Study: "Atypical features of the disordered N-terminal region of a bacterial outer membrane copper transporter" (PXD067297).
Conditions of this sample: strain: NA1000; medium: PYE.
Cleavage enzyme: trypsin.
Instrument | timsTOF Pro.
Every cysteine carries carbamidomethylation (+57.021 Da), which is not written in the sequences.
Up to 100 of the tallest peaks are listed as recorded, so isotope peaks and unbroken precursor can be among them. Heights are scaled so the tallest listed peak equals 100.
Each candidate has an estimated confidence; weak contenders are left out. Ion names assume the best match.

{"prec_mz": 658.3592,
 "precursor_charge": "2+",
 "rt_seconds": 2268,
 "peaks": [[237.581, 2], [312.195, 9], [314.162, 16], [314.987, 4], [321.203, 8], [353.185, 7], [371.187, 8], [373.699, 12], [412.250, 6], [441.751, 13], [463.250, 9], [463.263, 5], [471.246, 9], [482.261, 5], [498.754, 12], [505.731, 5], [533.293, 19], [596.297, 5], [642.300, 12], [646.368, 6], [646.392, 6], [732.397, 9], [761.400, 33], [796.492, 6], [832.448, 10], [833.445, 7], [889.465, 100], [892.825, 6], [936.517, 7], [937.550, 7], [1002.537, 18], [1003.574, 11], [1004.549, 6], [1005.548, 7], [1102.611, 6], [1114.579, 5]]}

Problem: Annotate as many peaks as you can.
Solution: 533.29 y5 | 646.37 y6 +I | 761.40 y7 +D | 832.45 y8 +A | 889.47 y9 +G | 1002.54 y10 +L | 1114.58 y11-NH3 | 833.45 y8 M+1

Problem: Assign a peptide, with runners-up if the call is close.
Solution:
#1 ALELGADIAVDTK (0.99)